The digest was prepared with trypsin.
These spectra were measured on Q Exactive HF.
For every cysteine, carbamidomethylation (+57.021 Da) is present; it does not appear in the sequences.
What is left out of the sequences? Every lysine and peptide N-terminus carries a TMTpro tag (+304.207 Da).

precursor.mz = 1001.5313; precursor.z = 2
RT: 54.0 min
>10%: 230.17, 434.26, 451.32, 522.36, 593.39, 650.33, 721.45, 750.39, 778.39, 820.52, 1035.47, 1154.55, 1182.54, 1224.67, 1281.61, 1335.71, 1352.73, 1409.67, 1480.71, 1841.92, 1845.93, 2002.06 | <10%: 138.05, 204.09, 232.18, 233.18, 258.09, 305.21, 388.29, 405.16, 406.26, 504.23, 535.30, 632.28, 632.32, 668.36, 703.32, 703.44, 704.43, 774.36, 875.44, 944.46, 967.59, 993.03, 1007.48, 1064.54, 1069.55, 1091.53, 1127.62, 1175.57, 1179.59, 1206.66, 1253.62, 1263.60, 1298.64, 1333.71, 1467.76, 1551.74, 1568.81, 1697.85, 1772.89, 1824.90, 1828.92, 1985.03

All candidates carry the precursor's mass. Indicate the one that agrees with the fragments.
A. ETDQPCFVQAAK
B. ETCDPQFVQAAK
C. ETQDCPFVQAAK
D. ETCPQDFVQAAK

It's A: ETDQPCFVQAAK. The counts of b and y ions that match are 22 for A, 16 for B, 18 for C and 16 for D.

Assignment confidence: 99%
Peak annotations:
ion	m/z
int PC	258.09
intact tag	305.21
int PCF	405.16
a1	406.26
b1	434.26
y1	451.32
int PCFV	504.23
y2	522.36
b2	535.30
y3	593.39
int PCFVQ	632.28
b3-H2O	632.32
b3	650.33
int PCFVQA	703.32
y4-H2O	703.44
y4-NH3	704.43
y4	721.45
a4	750.39
b4	778.39
y5	820.52
b5	875.44
y6	967.59
prec-NH3++	993.03
a6	1007.48
b6	1035.47
y7	1127.62
a7	1154.55
b7	1182.54
y8	1224.67
b8-H2O	1263.60
b8	1281.61
y9-NH3	1335.71
y9	1352.73
b9	1409.67
y10	1467.76
b10	1480.71
b11	1551.74
y11	1568.81
prec	2002.06